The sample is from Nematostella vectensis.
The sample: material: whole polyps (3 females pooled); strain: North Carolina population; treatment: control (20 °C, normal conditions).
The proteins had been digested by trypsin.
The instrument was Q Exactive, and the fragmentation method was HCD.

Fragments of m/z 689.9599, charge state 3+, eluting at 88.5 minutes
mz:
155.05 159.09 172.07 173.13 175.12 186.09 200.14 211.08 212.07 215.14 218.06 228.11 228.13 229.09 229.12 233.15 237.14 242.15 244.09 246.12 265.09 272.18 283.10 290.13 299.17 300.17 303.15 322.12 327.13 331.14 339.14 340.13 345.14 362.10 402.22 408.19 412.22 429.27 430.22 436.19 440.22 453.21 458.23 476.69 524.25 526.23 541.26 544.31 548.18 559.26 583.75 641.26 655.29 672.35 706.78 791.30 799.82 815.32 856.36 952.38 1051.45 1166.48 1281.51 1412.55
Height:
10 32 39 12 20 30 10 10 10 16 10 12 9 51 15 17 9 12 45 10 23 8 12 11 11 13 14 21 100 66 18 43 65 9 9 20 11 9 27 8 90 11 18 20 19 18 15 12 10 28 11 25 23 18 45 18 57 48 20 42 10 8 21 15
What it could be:
1. GNGQIWMDDVHC[Carbamidomethyl]MGYER	99%
Calculated monoisotopic mass: 2066.8397 Da
Mass error: +8.8 ppm
Matched intensity: 51%
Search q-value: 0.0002
Neutral mass: 2066.858 Da
Stretches of unproven order: G1-N2, G14-E16
Peak assignments: b2-NH3 at 155.05, immonium W at 159.09, b2 at 172.07, y1 at 175.12, int. GQ at 186.09, b3-H2O at 211.08, b3-NH3 at 212.07, b3 at 229.09, int. VH at 237.14, int. QI at 242.15, int. IW-CO at 272.18, int. GQI at 299.17, int. IW at 300.17, b4-H2O at 339.14, b4-NH3 at 340.13, int. MDD at 362.10, b5-NH3 at 453.21, y7²⁺ at 476.69, y4 at 524.25, y8²⁺ at 526.23, int. WMDD at 548.18, y9²⁺ at 583.75, y10²⁺ at 641.26, y5 at 655.29, y11²⁺ at 706.78, y12-NH3²⁺ at 791.30, y12²⁺ at 799.82, y6 at 815.32, y13²⁺ at 856.36, y7 at 952.38, y8 at 1051.45, y9 at 1166.48, y10 at 1281.51, y11 at 1412.55